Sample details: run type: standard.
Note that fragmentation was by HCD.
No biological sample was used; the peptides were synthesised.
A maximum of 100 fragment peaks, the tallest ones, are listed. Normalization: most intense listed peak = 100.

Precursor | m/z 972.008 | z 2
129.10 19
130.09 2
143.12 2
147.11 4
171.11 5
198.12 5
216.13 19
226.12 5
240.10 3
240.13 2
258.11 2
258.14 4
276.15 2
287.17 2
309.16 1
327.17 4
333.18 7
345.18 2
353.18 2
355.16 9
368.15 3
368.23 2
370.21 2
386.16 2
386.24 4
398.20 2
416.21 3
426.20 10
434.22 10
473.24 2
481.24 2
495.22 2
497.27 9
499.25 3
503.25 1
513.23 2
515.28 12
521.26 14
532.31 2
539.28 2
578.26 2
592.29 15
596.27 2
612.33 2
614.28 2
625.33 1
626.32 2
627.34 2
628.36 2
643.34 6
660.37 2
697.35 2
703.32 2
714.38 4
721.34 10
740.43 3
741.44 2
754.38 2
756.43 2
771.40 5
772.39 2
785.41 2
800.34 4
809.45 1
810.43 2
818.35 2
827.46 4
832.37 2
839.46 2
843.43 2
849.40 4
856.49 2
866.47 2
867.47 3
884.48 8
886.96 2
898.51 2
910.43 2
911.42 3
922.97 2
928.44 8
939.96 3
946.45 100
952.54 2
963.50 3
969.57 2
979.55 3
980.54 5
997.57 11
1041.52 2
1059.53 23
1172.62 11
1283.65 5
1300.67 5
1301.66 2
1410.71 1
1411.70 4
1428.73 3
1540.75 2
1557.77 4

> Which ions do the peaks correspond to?
147.11 [y1 +K]; 276.15 [y2 +E]; 333.18 [y3 +G]; 434.22 [y4 +T]; 521.26 [y5 +S]; 592.29 [y6 +A]; 721.34 [y7 +E]; 849.40 [y8 +Q]; 946.45 [y9 +P]; 1059.53 [y10 +L]; 1172.62 [y11 +L]; 1300.67 [y12 +Q]; 1428.73 [y13 +Q]; 1557.77 [y14 +E]; 843.43 [y15^2 +K]; 886.96 [y16^2 +S]; 171.11 [b2 +VA]; 258.14 [b3 +S]; 386.24 [b4 +K]; 515.28 [b5 +E]; 643.34 [b6 +Q]; 771.40 [b7 +Q]; 884.48 [b8 +L]; 997.57 [b9 +L]; 129.10 [y1-H2O]; 130.09 [y1-NH3]; 416.21 [y4-H2O]; 503.25 [y5-H2O]; 703.32 [y7-H2O]; 832.37 [y8-NH3]; 928.44 [y9-H2O]; 1041.52 [y10-H2O]; 1283.65 [y12-NH3]; 1410.71 [y13-H2O]; 1411.70 [y13-NH3]; 1540.75 [y14-NH3]; 240.13 [b3-H2O]; 368.23 [b4-H2O]; 497.27 [b5-H2O]; 625.33 [b6-H2O]; 626.32 [b6-NH3]; 754.38 [b7-NH3]; 866.47 [b8-H2O]; 867.47 [b8-NH3]; 979.55 [b9-H2O]; 980.54 [b9-NH3]; 143.12 [a2]; 856.49 [a8]; 969.57 [a9]; 963.50 [parent-NH3^2]; 198.12 [internal PQ-CO]; 216.13 [internal SK]; 226.12 [internal PQ]; 240.10 [internal EQ-H2O]; 258.11 [internal EQ]; 287.17 [internal ASK]; 327.17 [internal SKE-H2O]; 345.18 [internal SKE]; 355.16 [internal PQE]; 370.21 [internal QQL]; 426.20 [internal PQEA]; 473.24 [internal SKEQ]; 499.25 [internal EQQL]; 513.23 [internal PQEAS]; 614.28 [internal PQEAST]

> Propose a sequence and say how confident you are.
VASKEQQLLPQEASTGEK
Assignment confidence: high
Alternatives: none in contention

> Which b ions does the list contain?
b2, b3, b4, b5, b6, b7, b8 and b9.

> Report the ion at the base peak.
m/z 946.45 is due to y9, that is, the last 9 residues (PQEASTGEK), charge 1+.